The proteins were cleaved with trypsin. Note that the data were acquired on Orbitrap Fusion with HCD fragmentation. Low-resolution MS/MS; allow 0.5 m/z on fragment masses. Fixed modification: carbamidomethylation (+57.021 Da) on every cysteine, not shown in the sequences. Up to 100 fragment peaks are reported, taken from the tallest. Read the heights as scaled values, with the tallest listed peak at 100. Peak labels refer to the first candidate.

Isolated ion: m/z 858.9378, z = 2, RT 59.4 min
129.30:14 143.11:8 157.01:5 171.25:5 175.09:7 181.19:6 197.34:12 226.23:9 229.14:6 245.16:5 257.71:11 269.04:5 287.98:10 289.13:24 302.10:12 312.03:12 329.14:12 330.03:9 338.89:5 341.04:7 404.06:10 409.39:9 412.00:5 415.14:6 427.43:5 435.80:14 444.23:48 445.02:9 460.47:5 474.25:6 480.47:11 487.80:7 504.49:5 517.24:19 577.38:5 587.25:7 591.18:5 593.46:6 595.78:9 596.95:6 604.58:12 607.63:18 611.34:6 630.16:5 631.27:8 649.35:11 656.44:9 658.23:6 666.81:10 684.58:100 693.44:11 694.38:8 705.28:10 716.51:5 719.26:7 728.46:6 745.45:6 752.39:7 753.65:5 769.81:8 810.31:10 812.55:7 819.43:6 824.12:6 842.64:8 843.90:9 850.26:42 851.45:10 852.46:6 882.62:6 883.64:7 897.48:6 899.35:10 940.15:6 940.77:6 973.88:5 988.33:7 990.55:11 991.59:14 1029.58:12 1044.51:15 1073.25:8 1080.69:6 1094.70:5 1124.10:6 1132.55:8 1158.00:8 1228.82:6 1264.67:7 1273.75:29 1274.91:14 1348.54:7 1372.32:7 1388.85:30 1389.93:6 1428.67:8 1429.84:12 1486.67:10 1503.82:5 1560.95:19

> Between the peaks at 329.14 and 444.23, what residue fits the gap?
They sit 115.09 apart, and that matches aspartate (D) (residue mass 115.03).

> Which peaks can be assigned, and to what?
y1 +R 175.09
y3 +GG 289.13
y10 990.55
y13 +AVI 1273.75
y14 +D 1388.85
y15 +D 1503.82
y15++ 752.39
y16 +G 1560.95
b3 +RGD 329.14
b4 +D 444.23
b9 897.48
b10 +F 1044.51
b14 1428.67
y7-NH3 656.44
y15-NH3 1486.67
b2-NH3 197.34
b3-NH3 312.03
a1 129.30
prec-H2O++ 850.26
y13 13C 1274.91
y14 13C 1389.93

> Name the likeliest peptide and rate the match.
RGDDAVIGLFPASEGGR
Probability: 99%
Lower-ranked matches: none found

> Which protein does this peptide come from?
DUF2628 domain-containing protein (KEC54_14415, A0AAX3WC70), residues 151 to 167; number of other genes with the same peptide: 1.